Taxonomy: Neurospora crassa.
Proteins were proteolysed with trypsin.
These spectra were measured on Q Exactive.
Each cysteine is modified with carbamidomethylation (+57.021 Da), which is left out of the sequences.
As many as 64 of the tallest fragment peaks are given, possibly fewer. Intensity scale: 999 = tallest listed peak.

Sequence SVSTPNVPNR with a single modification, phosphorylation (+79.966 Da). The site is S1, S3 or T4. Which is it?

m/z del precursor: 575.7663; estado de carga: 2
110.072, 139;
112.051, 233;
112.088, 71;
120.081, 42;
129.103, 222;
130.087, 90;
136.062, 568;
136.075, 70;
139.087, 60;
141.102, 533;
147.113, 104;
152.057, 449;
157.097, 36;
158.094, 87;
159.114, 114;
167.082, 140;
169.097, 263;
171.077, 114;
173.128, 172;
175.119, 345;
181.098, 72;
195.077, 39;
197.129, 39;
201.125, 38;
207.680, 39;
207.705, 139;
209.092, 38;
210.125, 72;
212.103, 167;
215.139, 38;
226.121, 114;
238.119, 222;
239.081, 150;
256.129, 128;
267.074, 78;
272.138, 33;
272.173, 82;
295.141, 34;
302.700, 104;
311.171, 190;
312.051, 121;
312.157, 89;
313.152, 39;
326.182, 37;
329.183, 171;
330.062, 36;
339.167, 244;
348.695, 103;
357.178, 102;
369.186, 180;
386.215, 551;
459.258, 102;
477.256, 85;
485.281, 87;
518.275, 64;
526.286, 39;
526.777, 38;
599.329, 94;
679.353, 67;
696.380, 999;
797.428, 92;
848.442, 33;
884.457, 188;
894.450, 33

Result: site S1, S(ph)VSTPNVPNR. S1 fits b2 at 267.074 and y8 at 884.457; the alternative, S3, fails to. b2 at 267.074, y7 at 797.428 and y8 at 884.457: consistent with S1, not with T4.

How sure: 0.99
Annotation:
| m/z | ion |
|---|---|
| 175.119 | y1 +R |
| 386.215 | y3 +PN |
| 485.281 | y4 +V |
| 599.329 | y5 +N |
| 696.380 | y6 +P |
| 348.695 | y6^2+ |
| 797.428 | y7 +T |
| 884.457 | y8 +S |
| 267.074 | b2 +S(ph)V |
| 158.094 | y1-NH3 |
| 272.138 | y2-NH3 |
| 369.186 | y3-NH3 |
| 679.353 | y6-NH3 |
| 169.097 | b2-H3PO4 |
| 256.129 | b3-H3PO4 |
| 357.178 | b4-H3PO4 |
| 239.081 | a2 |
| 526.777 | p-H3PO4^2+ |
| 295.141 | internal TPN-H2O |
| 311.171 | internal PNV |
| 313.152 | internal TPN |
| 112.088 | imm(R-NH3) |